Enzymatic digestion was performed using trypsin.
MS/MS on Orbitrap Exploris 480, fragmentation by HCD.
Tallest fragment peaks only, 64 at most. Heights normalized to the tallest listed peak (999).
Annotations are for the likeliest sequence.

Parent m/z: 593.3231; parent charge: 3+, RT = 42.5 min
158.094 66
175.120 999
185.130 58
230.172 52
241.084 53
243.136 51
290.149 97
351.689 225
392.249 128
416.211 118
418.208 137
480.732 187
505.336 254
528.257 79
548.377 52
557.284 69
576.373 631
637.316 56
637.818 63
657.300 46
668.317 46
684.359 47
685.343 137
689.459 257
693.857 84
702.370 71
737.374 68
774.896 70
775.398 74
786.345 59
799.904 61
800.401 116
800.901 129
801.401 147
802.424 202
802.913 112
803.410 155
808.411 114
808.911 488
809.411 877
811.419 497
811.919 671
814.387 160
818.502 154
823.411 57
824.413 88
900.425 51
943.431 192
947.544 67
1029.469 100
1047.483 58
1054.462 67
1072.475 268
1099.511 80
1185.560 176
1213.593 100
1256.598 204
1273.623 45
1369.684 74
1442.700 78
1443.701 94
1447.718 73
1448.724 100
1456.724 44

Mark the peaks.
y1-NH3+ = 158.094, y1+ = 175.120, internal-LA = 185.130, internal-LE = 243.136, y2+ = 290.149, y5++ = 351.689, b1+ = 392.249, y6++ = 416.211, y3+ = 418.208, y7++ = 480.732, b2+ = 505.336, internal-QRQD = 528.257, a3+ = 548.377, y4-NH3+ = 557.284, b3+ = 576.373, y10++ = 637.316, y10++ isotope = 637.818, y5-H2O+ = 684.359, y5-NH3+ = 685.343, b4+ = 689.459, y11++ = 693.857, y5+ = 702.370, b11++ = 802.424, y6-NH3+ = 814.387, b5+ = 818.502, y7-NH3+ = 943.431, b6+ = 947.544, y8-NH3+ = 1072.475, y9-NH3+ = 1185.560, y10-NH3+ = 1256.598, y10+ = 1273.623, y11-NH3+ = 1369.684

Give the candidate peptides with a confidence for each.
(tmtpro)-SLALEEEQRQDR
Est. probability: 99%

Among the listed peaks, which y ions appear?
y1, y2, y3, y5, y6, y7, y10 and y11.

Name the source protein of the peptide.
Protein-cysteine N-palmitoyltransferase HHAT-like protein (Hhatl, Q9D1G3), residues 488 to 499.

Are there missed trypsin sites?
Missed cleavages: 1; C-terminal to R9.